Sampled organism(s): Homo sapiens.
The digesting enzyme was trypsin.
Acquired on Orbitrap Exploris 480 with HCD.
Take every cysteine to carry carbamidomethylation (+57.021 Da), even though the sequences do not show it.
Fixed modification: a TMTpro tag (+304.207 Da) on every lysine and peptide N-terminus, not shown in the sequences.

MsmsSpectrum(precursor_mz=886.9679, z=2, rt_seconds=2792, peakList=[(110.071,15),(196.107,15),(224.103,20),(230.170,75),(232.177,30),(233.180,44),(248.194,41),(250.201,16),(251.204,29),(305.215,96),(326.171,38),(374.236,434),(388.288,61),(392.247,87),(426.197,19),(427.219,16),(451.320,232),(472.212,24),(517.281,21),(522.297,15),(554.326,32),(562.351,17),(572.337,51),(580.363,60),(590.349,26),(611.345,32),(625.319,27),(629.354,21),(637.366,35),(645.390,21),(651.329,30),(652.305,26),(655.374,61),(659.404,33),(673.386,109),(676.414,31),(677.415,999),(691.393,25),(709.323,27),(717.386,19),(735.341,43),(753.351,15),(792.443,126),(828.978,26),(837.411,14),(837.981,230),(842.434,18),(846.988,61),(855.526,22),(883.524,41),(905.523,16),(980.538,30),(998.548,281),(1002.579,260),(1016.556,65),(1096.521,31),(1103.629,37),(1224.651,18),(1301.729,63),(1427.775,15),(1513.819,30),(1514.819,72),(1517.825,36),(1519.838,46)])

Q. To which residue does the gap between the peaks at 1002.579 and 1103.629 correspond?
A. Spacing 101.050 -> threonine (T), residue mass 101.048.

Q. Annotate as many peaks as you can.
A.
451.320 → y1
580.363 → y2
677.415 → y3
792.443 → y4
905.523 → y5
1002.579 → y6
1103.629 → y7
1301.729 → y9
472.212 → b1
1096.521 → b7
562.351 → y2-H2O
659.404 → y3-H2O
572.337 → b3-H3PO4
652.305 → b3-H2O
673.386 → b4-H3PO4
753.351 → b4-H2O
883.524 → b6-H3PO4
998.548 → b7-H3PO4
1224.651 → b9-H3PO4
837.981 → precursor-H3PO4(2+)
326.171 → internal PID
427.219 → internal TPID
625.319 → internal PTTPID
305.215 → cleaved tag

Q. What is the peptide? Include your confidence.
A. {"S(ph)PTTPIDPEK": "99%"}

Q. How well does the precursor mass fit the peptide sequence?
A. theoretical_mz=886.9700; error=-2.4 ppm.